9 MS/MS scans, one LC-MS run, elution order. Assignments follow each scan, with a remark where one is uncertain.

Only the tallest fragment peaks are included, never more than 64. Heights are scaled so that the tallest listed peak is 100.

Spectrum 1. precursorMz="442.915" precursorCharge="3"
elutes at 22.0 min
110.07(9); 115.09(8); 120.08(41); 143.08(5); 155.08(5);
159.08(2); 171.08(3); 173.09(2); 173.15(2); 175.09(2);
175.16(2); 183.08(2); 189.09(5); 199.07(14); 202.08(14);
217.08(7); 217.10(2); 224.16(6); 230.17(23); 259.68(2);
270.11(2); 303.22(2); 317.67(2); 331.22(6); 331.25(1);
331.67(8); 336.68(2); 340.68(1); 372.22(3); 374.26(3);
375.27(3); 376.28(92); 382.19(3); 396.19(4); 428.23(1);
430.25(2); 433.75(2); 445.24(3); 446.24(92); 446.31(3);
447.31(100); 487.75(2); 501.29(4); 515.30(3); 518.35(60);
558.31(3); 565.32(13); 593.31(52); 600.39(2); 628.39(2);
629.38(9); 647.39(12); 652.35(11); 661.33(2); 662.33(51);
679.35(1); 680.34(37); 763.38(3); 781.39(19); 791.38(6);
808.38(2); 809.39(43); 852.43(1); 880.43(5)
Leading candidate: no reliable match
Neutral mass: 1325.723 Da

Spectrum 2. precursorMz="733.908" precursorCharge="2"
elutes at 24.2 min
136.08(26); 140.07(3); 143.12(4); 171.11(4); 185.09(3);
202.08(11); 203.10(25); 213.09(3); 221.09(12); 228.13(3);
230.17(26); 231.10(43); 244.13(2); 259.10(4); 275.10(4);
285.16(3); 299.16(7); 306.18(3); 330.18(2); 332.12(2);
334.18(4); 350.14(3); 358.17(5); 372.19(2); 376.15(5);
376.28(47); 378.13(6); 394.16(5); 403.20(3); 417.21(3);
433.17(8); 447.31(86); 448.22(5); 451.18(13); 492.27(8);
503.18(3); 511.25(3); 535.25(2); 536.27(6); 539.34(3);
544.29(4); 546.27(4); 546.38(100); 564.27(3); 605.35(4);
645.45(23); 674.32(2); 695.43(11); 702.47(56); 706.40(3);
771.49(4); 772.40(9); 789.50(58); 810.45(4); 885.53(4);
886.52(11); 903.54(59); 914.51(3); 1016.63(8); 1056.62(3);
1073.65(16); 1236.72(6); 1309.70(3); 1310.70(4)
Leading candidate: TEYGLNSGVVAK(tmt) (almost certain)
Modifications: a TMT 6/10/11-plex tag on K12 | Backbone bonds with an ion: 10 of 11 | Neutral mass: 1465.801 Da | Order not fixed by the main ion series: T1-E2
Interpreted peaks: {"136.08": "Y immonium", "143.12": "int(GL-CO)", "171.11": "int(GL)", "203.10": "a2", "213.09": "b2-H2O", "221.09": "int(YG)", "228.13": "int(LN)", "230.17": "intact tag", "231.10": "b2", "244.13": "int(SGV)", "259.10": "int(NSG)", "285.16": "int(GLN)", "332.12": "int(EYG-H2O)", "334.18": "int(YGL)", "350.14": "int(EYG)", "358.17": "int(NSGV)", "372.19": "int(GLNS)", "376.15": "b3-H2O", "376.28": "y1", "394.16": "b3", "433.17": "b4-H2O", "447.31": "y2", "448.22": "int(YGLN)", "451.18": "b4", "536.27": "a5", "546.38": "y3", "564.27": "b5", "645.45": "y4", "702.47": "y5", "771.49": "y6-H2O", "789.50": "y6", "885.53": "y7-H2O", "886.52": "y7-NH3", "903.54": "y7", "1016.63": "y8", "1056.62": "y9-NH3", "1073.65": "y9", "1236.72": "y10"}

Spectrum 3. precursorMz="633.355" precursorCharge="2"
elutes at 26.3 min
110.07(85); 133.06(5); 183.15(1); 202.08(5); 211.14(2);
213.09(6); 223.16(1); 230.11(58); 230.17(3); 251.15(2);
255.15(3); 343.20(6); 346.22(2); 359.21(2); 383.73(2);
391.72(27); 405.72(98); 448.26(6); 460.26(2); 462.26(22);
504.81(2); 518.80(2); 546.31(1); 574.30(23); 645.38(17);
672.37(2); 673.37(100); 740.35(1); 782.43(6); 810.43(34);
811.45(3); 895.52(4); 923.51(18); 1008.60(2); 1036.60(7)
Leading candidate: (tmt)-ETNVHLLPN (almost certain)
Modifications: a TMT 6/10/11-plex tag on the N-terminus | Backbone bonds with an ion: 8 of 8 | Neutral mass: 1264.695 Da | Order not fixed by the main ion series: none
Interpreted peaks: {"110.07": "H immonium", "133.06": "y1", "183.15": "int(LP-CO)", "211.14": "int(LP)", "213.09": "y2-NH3", "223.16": "int(HL-CO)", "230.11": "y2", "230.17": "intact tag", "251.15": "int(HL)", "343.20": "y3", "359.21": "b1", "405.72": "b5++", "460.26": "b2", "462.26": "b6++", "518.80": "b7++", "546.31": "a3", "574.30": "b3", "645.38": "a4", "673.37": "b4", "782.43": "a5", "810.43": "b5", "895.52": "a6", "923.51": "b6", "1008.60": "a7", "1036.60": "b7"}

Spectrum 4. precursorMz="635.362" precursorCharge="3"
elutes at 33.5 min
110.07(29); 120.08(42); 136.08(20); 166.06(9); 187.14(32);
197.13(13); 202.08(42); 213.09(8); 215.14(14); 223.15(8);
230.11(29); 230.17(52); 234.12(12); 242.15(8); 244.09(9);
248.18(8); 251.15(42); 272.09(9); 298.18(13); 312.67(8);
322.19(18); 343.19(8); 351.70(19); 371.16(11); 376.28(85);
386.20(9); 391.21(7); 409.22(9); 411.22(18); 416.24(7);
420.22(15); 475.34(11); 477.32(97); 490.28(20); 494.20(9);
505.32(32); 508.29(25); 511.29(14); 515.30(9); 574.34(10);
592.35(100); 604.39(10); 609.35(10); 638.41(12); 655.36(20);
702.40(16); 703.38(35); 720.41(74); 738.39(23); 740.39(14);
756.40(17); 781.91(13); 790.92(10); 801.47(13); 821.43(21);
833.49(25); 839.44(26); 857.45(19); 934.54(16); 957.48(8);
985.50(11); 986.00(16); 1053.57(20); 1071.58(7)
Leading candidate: LHASVFTTLTLQDTK(tmt) (almost certain)
Modifications: a TMT 6/10/11-plex tag on K15 | Backbone bonds with an ion: 13 of 14 | Neutral mass: 1903.064 Da | Order not fixed by the main ion series: L1-H2
Interpreted peaks: {"110.07": "H immonium", "120.08": "F immonium", "187.14": "int(TL-CO)", "197.13": "int(TL-H2O)", "215.14": "int(TL)", "223.15": "a2", "230.17": "intact tag", "242.15": "int(LQ)", "244.09": "int(QD)", "251.15": "b2", "322.19": "b3", "351.70": "y4-H2O++", "376.28": "y1", "391.21": "b4-H2O", "409.22": "b4", "420.22": "b8-H2O++", "477.32": "y2", "490.28": "b5-H2O", "508.29": "b5", "574.34": "y3-H2O", "592.35": "y3", "655.36": "b6", "702.40": "y4-H2O", "703.38": "y4-NH3", "720.41": "y4", "738.39": "b7-H2O", "756.40": "b7", "833.49": "y5", "839.44": "b8-H2O", "857.45": "b8", "934.54": "y6", "1053.57": "b10-H2O", "1071.58": "b10"}

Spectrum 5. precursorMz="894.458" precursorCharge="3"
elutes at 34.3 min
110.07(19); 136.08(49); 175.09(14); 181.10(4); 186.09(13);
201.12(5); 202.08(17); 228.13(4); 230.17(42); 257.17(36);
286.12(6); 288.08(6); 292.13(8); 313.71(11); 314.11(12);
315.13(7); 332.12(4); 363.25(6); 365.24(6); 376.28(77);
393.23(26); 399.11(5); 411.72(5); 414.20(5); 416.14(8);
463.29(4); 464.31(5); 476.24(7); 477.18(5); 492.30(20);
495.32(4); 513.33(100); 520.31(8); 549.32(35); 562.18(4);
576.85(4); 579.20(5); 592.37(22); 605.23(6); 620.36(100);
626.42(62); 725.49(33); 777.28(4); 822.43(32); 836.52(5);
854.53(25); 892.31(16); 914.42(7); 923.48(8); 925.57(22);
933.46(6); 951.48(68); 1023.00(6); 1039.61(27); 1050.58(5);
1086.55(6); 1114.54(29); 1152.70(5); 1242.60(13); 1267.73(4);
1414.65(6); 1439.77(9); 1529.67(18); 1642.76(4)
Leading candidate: (tmt)-YVGAW(ox)EYQGDDINAEVLHK(tmt) (highly likely)
Modifications: a TMT 6/10/11-plex tag on the N-terminus, oxidation on W5 and a TMT 6/10/11-plex tag on K19 | Backbone bonds with an ion: 17 of 18 | Neutral mass: 2680.352 Da | Order not fixed by the main ion series: G9-D10
Interpreted peaks: {"110.07": "H immonium", "136.08": "Y immonium", "186.09": "int(QG)", "228.13": "int(IN)", "230.17": "intact tag", "257.17": "y2++", "288.08": "int(GDD)", "292.13": "int(YQ)", "313.71": "y3++", "314.11": "int(W(ox)E-H2O)", "315.13": "int(NAE)", "332.12": "int(W(ox)E)", "363.25": "y4++", "365.24": "a1", "376.28": "y1", "393.23": "b1", "414.20": "int(DINA)", "416.14": "int(QGDD)", "463.29": "y6++", "464.31": "a2", "492.30": "b2", "495.32": "y2-H2O", "513.33": "y2", "520.31": "y7++", "549.32": "b3", "576.85": "y8++", "592.37": "a4", "620.36": "b4", "626.42": "y3", "725.49": "y4", "822.43": "b5", "836.52": "y5-H2O", "854.53": "y5", "923.48": "a6", "925.57": "y6", "933.46": "b6-H2O", "951.48": "b6", "1023.00": "y15-NH3++", "1039.61": "y7", "1086.55": "a7", "1114.54": "b7", "1152.70": "y8", "1242.60": "b8", "1267.73": "y9", "1414.65": "b10", "1439.77": "y11", "1529.67": "b11", "1642.76": "b12"}

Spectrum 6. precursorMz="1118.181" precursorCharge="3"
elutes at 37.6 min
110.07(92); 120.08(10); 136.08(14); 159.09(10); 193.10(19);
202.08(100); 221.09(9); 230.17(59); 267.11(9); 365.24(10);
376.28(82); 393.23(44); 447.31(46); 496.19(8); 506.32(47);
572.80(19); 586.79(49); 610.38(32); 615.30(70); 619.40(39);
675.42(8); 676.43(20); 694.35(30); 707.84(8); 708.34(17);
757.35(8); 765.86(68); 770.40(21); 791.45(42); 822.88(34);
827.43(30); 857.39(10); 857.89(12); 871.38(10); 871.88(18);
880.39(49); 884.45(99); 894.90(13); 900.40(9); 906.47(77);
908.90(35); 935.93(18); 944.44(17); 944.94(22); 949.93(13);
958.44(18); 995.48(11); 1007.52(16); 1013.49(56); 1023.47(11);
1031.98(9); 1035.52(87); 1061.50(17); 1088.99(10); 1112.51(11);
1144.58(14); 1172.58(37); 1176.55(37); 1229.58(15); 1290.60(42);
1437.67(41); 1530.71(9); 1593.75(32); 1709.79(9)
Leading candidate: (tmt)-YLIGDDEHGWDNN(deam)GVFNYEGGC(cam)YAK(tmt) (almost certain)
Modifications: a TMT 6/10/11-plex tag on the N-terminus, deamidation on N13, carbamidomethylation on C22 and a TMT 6/10/11-plex tag on K25 | Backbone bonds with an ion: 24 of 24 | Neutral mass: 3351.521 Da | Order not fixed by the main ion series: none
Interpreted peaks: {"110.07": "H immonium", "120.08": "F immonium", "136.08": "Y immonium", "159.09": "W immonium", "230.17": "intact tag", "267.11": "int(EH)", "365.24": "a1", "376.28": "y1", "393.23": "b1", "447.31": "y2", "496.19": "int(HGWD)", "506.32": "b2", "586.79": "b8++", "610.38": "y3", "615.30": "b9++", "619.40": "b3", "676.43": "b4", "708.34": "b10++", "765.86": "b11++", "770.40": "y4", "791.45": "b5", "822.88": "b12++", "827.43": "y5", "871.38": "b13-H2O++", "871.88": "b13-NH3++", "880.39": "b13++", "884.45": "y6", "900.40": "b14-NH3++", "906.47": "b6", "908.90": "b14++", "949.93": "b15-NH3++", "958.44": "b15++", "995.48": "y7-H2O", "1007.52": "a7", "1013.49": "y7", "1031.98": "b16++", "1035.52": "b7", "1088.99": "b17++", "1112.51": "precursor-NH3+++", "1144.58": "a8", "1172.58": "b8", "1176.55": "y8", "1290.60": "y9", "1437.67": "y10", "1530.71": "b11", "1593.75": "y12"}

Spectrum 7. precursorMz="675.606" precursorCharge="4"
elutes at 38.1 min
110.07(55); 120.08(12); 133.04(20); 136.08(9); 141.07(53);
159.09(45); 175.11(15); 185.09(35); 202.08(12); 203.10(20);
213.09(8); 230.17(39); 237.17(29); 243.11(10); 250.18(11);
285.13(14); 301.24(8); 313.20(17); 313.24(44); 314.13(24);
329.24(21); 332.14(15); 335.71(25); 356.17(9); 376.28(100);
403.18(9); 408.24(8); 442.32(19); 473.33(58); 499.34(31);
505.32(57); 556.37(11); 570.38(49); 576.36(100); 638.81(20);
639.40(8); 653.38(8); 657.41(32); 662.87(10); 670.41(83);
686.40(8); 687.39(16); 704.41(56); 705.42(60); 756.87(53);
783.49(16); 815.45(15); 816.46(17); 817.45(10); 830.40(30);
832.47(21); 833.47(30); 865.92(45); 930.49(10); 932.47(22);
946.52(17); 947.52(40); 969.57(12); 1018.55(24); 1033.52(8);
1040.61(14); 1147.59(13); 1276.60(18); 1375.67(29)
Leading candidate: (tmt)-VIGASC(cam)DTNEVHFAWLNT(-h2o)PK(tmt) (highly likely)
Modifications: a TMT 6/10/11-plex tag on the N-terminus, carbamidomethylation on C6, dehydration on T18 and a TMT 6/10/11-plex tag on K20 | Backbone bonds with an ion: 18 of 19 | Neutral mass: 2698.395 Da | Order not fixed by the main ion series: N9-E10
Interpreted peaks: {"110.07": "H immonium", "120.08": "F immonium", "133.04": "C(cam) immonium", "159.09": "W immonium", "230.17": "intact tag", "237.17": "y2++", "285.13": "int(HF)", "301.24": "a1", "329.24": "b1", "335.71": "y4++", "356.17": "int(HFA)", "376.28": "y1", "442.32": "b2", "473.33": "y2", "499.34": "b3", "556.37": "y3", "570.38": "b4", "639.40": "b5-H2O", "653.38": "y4-NH3", "657.41": "b5", "662.87": "y9++", "670.41": "y4", "756.87": "b12++", "783.49": "y5", "817.45": "b6", "830.40": "b13++", "865.92": "b14++", "932.47": "b7", "969.57": "y6", "1033.52": "b8", "1040.61": "y7", "1276.60": "b10", "1375.67": "b11"}

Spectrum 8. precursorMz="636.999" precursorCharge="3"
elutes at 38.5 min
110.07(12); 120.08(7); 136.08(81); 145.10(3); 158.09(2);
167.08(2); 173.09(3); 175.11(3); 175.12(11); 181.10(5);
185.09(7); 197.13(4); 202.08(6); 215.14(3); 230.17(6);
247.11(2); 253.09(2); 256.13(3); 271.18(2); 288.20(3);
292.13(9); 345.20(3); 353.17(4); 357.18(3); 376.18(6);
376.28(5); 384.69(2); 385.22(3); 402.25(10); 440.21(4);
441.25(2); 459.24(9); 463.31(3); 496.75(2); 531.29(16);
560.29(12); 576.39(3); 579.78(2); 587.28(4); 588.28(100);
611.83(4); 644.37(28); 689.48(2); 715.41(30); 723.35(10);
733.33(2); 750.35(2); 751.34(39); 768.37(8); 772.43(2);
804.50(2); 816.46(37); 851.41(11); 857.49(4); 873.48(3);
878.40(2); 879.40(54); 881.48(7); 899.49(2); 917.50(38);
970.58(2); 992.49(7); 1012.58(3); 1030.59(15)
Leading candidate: (tmt)-N(deam)GGEYQLTTALENLR (almost certain)
Modifications: a TMT 6/10/11-plex tag on the N-terminus and deamidation on N1 | Backbone bonds with an ion: 13 of 14 | Neutral mass: 1907.975 Da | Order not fixed by the main ion series: none
Interpreted peaks: {"136.08": "Y immonium", "145.10": "int(TA-CO)", "158.09": "y1-NH3", "173.09": "int(TA)", "175.12": "y1", "197.13": "int(LT-H2O)", "215.14": "int(LT)", "230.17": "intact tag", "271.18": "y2-NH3", "288.20": "y2", "292.13": "int(YQ)", "345.20": "b1", "357.18": "int(LEN)", "385.22": "y3-NH3", "402.25": "y3", "459.24": "b3", "531.29": "y4", "560.29": "a4", "588.28": "b4", "644.37": "y5", "715.41": "y6", "723.35": "a5", "733.33": "b5-H2O", "751.34": "b5", "816.46": "y7", "851.41": "a6", "879.40": "b6", "899.49": "y8-H2O", "917.50": "y8", "992.49": "b7", "1012.58": "y9-H2O", "1030.59": "y9"}

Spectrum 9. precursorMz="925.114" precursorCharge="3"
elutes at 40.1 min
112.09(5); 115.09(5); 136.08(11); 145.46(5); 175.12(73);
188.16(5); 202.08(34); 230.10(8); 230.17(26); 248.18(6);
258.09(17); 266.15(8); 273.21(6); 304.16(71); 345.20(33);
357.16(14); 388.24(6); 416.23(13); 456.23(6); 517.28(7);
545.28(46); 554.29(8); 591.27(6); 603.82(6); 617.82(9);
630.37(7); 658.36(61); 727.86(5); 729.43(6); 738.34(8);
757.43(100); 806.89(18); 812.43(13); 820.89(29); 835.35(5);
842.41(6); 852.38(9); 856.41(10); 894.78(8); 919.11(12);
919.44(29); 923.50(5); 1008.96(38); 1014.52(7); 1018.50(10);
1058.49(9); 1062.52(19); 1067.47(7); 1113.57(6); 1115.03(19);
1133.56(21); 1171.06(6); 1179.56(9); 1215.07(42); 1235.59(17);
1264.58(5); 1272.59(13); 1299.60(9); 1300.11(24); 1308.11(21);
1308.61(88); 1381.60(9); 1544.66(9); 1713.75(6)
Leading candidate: (tmt)-DAELVPC(cam)VVYGGEAPLNFSAEER, carrying a sodium ion in place of a proton (+21.982 Da) at an undetermined site (highly likely)
Neutral mass: 2772.320 Da
Interpreted peaks: {"112.09": "R-NH3 immonium", "136.08": "Y immonium", "175.12": "y1", "230.10": "int(PC(cam)-CO)", "230.17": "intact tag", "258.09": "int(PC(cam))", "304.16": "y2", "345.20": "b1", "357.16": "int(VPC(cam))", "388.24": "a2", "416.23": "b2", "456.23": "int(VPC(cam)V)", "517.28": "a3", "545.28": "b3", "591.27": "y5", "630.37": "a4", "658.36": "b4", "729.43": "a5", "738.34": "y6", "757.43": "b5", "835.35": "y7-NH3", "852.38": "y7", "919.11": "precursor-H2O+++", "919.44": "precursor-NH3+++", "1008.96": "y18++", "1014.52": "b7", "1058.49": "y19++", "1062.52": "y9", "1113.57": "b8", "1115.03": "y20++", "1133.56": "y10", "1179.56": "y21++", "1215.07": "y22++", "1381.60": "y13-NH3", "1544.66": "y14-NH3"}

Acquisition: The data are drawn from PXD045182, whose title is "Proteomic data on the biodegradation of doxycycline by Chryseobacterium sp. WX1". The sample was prepared from Chryseobacterium sp. P567. Conditions of this sample: strain: WX1; material: cells; time: 24 h; medium: doxycycline degradation medium. Proteins were digested with trypsin. Fragment spectra were generated by HCD and measured on Orbitrap Exploris 480.